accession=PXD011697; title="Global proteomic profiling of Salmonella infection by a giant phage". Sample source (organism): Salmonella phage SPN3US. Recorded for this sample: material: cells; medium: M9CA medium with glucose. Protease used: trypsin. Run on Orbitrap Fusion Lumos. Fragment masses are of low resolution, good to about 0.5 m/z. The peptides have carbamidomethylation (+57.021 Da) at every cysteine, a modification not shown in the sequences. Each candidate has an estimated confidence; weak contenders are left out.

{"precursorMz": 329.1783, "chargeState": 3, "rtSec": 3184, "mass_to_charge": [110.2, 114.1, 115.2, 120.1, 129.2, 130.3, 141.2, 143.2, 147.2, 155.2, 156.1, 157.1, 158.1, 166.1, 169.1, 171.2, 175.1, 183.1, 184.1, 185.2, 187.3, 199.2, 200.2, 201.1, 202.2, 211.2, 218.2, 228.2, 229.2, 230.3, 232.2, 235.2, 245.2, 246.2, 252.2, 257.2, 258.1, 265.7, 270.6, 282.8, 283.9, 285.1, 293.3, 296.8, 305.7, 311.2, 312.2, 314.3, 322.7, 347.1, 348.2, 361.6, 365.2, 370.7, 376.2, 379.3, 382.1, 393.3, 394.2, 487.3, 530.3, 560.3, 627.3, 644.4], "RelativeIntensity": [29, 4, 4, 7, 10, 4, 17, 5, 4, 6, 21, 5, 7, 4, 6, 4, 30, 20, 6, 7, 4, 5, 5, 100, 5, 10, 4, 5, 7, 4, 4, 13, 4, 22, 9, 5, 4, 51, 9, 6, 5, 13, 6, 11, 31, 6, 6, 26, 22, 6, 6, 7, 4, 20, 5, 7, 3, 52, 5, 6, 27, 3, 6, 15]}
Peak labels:
ion	m/z
y1	175.1
y2	246.2
y3	393.3
y4	530.3
y4++	265.7
y5	644.4
y5++	322.7
y6++	379.3
b6++	370.7
y1-NH3	158.1
y3-NH3	376.2
b2-H2O	211.2
a2	201.1
a3 or y5-NH3++	314.3
imm H	110.2
imm F	120.1
y3 iso1	394.2
Shortlist:
1. DILNHFAR 99%
Formula: C44H68N14O12; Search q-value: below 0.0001